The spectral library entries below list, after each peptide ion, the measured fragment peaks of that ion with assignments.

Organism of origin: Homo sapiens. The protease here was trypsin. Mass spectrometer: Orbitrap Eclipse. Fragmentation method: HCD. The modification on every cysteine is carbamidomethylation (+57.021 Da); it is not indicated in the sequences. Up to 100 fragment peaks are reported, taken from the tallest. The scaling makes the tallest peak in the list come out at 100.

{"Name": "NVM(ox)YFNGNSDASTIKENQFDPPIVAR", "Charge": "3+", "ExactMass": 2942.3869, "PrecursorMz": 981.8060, "mz_values": [120.080,126.055,129.101,130.050,136.076,138.053,141.102,144.066,147.112,149.627,169.097,175.119,178.051,181.541,181.577,186.086,186.123,195.413,204.085,210.023,214.118,244.168,246.156,247.109,275.105,283.112,297.155,308.196,311.108,314.413,345.227,361.154,407.262,427.452,438.173,458.182,524.221,555.361,592.383,635.399,652.416,671.291,707.383,762.323,884.450,894.017,911.453,914.528,937.338,951.489,970.443,985.502,1080.043,1081.024,1128.564,1129.042,1137.045,1137.567,1156.612,1157.644,1210.577,1211.101,1285.643,1292.612,1293.693,1365.604,1366.639,1413.806,1414.661,1621.665,1931.783], "intensity_values": [3,2,5,2,5,4,2,2,2,3,3,4,2,6,4,2,14,2,6,3,6,5,4,3,3,6,4,3,3,2,4,19,2,2,3,3,6,2,3,5,100,3,4,3,3,4,4,3,3,4,3,3,6,4,4,3,8,10,5,4,8,10,5,9,4,4,5,4,3,4,4], "label": ["imm F","","","","imm Y","","","","","","","y1","","","","","a2","","","","b2","","y2","internal VM(ox)","","internal M(ox)Y-CO","b3-CH4SO","internal PPI","internal M(ox)Y","","y3","b3","","","","","b4","y5","","y6-NH3","y6","b5","y12²⁺","","","","","","","","","y18-H2O²⁺","y20²⁺","","y21-NH3²⁺","","y21²⁺","","y10","","y22²⁺","","y11","","","","","","","",""]}
Est. probability: 0.99

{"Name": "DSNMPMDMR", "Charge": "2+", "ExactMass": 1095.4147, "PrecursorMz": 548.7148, "mz_values": [120.080,129.065,129.102,130.049,136.054,136.074,147.111,149.638,153.100,157.059,158.091,169.133,170.091,173.130,175.071,175.118,181.548,184.070,184.106,185.053,186.123,197.127,201.107,202.082,203.066,212.102,214.118,218.095,229.103,233.091,240.095,250.118,261.086,266.150,271.118,278.113,289.118,299.098,300.094,306.078,306.159,311.171,317.109,325.144,325.642,327.200,337.113,344.126,355.123,372.152,389.203,396.260,404.169,421.189,422.211,424.259,448.151,456.919,457.250,473.251,516.213,521.316,529.792,552.226,556.306,592.747,621.316,632.253,636.344,649.281,651.277,676.370,684.876,692.327,722.366,732.364,738.342,749.371,780.323,848.444,854.400,877.342,894.368,928.467,945.493,992.364,1058.564,1059.595], "intensity_values": [2,1,2,1,1,21,2,2,1,2,2,2,3,1,8,10,2,1,1,4,2,2,2,3,5,14,2,4,1,9,2,2,4,1,1,6,5,11,2,1,45,15,26,5,1,1,2,6,2,3,1,3,1,4,1,5,4,10,5,11,1,1,5,7,1,1,5,5,2,100,4,2,13,2,2,3,3,7,13,2,1,4,7,2,31,3,6,2], "label": ["","","","","","","","","","","y1-NH3","","","","a2","y1","","","","b2-H2O","","","internal MP-CO","internal SN","b2","","","","internal MP","","","","","","","","a3","b3-H2O","","","y2","","b3","y5²⁺","","","","internal PMD","","","","","","y3","","","b4","","","","","","","y4","","","","y5-NH3","","y5","","","","","","","","","y6","","","y7-NH3","y7","","","","",""]}
Est. probability: 0.99

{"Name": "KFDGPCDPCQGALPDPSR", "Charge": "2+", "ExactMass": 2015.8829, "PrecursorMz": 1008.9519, "mz_values": [129.101,138.055,175.118,181.537,213.087,230.095,231.150,244.094,258.091,258.156,259.158,276.171,311.178,327.132,341.194,342.178,359.205,359.307,373.115,391.197,426.199,430.141,514.210,554.258,571.286,572.282,684.367,705.327,802.335,812.423,820.331,822.344,940.466,999.957,1000.436,1180.541,1197.567,1312.620,1333.556,1444.642,1445.587,1446.630,1447.558,1569.689,1570.652,1626.691,1658.656,1659.714,1741.727], "intensity_values": [9,3,9,7,2,3,3,4,4,2,2,3,4,7,5,7,100,2,5,13,3,5,3,4,17,6,4,3,3,8,35,3,3,5,5,3,56,4,4,4,4,7,4,5,4,10,10,12,4], "label": ["","","y1","","internal DP","internal PC-CO","","","internal PC","b2-H2O","","b2","","","y3-H2O","y3-NH3","y3","","internal PCD","b3","","internal DGPC","internal PCQGA","y5-NH3","y5","","y6","","b7-H2O","y8","b7","","","prec-H2O²⁺","prec-NH3²⁺","y11-NH3","y11","y12","","","","b13","","y14","","y15","","","y16"]}
Est. probability: 0.99

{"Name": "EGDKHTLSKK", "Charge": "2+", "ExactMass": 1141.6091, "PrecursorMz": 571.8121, "mz_values": [129.101,129.124,129.134,130.085,147.111,169.061,175.118,181.544,181.575,187.145,198.122,209.090,213.258,216.133,221.102,226.117,231.123,236.130,239.113,244.128,257.195,275.207,283.138,290.158,308.180,316.173,334.188,341.194,342.182,352.200,359.203,362.240,394.170,412.175,421.263,421.779,438.240,439.230,474.236,475.324,478.776,489.752,498.762,507.287,507.782,508.265,531.235,532.231,545.294,549.254,550.244,553.255,553.803,558.354,562.806,563.007,563.794,567.308,576.371,585.343,632.269,650.289,668.308,695.419,713.428,719.316,735.362,745.361,746.378,753.415,763.374,764.394,781.385,832.396,841.505,842.521,850.410,867.466,868.423,869.413,942.515,956.550,978.501,979.480,996.516,1014.506,1015.490], "intensity_values": [65,3,1,16,26,2,5,3,2,2,3,2,2,16,2,7,16,2,7,4,3,10,3,2,2,3,2,2,3,2,26,11,3,2,9,3,2,2,4,7,4,8,10,11,8,2,14,4,3,13,3,2,21,2,100,3,5,6,15,2,3,6,5,8,22,2,3,4,2,2,12,3,7,4,4,2,9,2,7,3,2,2,9,4,9,4,4], "label": ["y1-H2O","","","y1-NH3","y1","b2-H2O","","","","","internal SK-H2O","","","internal SK","internal HT-H2O","","","","internal HT","internal DK","y2-H2O","y2","","","","","internal HTL-H2O","","","internal HTL","","y3","","b4-H2O","y7²⁺","","","internal HTLS","","y4","y8²⁺","b9-H2O²⁺","b9²⁺","y9²⁺","","","","","","","","","","y5-H2O","prec-H2O²⁺","","","","y5","","","b6-H2O","b6","y6-H2O","y6","","","","","","b7-H2O","","b7","","","","b8-H2O","","b8","","","y8","b9-H2O","b9-NH3","b9","",""]}
Est. probability: 0.99

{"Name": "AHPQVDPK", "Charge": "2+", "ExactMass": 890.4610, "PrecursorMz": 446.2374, "mz_values": [129.068,129.102,130.086,133.985,136.074,136.086,147.113,151.995,158.094,159.114,164.081,166.061,173.128,174.034,175.119,181.108,181.547,183.969,187.108,190.011,192.077,198.084,198.124,201.123,202.011,204.026,206.983,207.968,209.103,217.988,218.154,222.036,222.981,223.108,226.118,226.158,234.023,235.018,235.943,235.999,237.132,244.166,246.182,249.959,254.010,254.071,260.194,273.131,275.998,284.101,300.190,301.130,307.149,307.965,308.998,309.982,320.004,322.017,324.996,325.184,326.143,327.008,343.164,348.183,359.026,359.194,360.028,361.027,363.694,377.030,377.166,393.006,393.985,411.012,411.996,423.191,429.023,430.005,436.721,437.200,440.215,533.274,551.221,559.267,571.326,577.290,615.315,630.327,631.296,640.348,648.310,679.273,683.369,762.350], "intensity_values": [1,23,7,5,2,3,19,21,1,1,1,7,6,1,5,12,2,3,5,6,17,1,4,7,2,2,2,1,31,14,2,2,1,8,20,5,2,3,2,100,1,50,8,1,43,2,2,1,1,1,2,3,2,1,7,7,3,2,3,5,1,4,3,1,3,2,7,4,2,1,1,2,7,41,9,4,19,9,2,1,42,1,2,2,1,1,4,2,1,2,11,1,21,1], "label": ["","y1-H2O","y1-NH3","","","","y1","","","","","","","","","a2","","","","","","","","","","","","","b2","","","","","","","","","","","","","y2","","","","","","","","","","","","","","","","","","","","","internal QVD","","","y3","","","","","","","","","","","","","","","internal PQVD","","","","","","","","","","b6","","y6",""]}
Est. probability: 0.95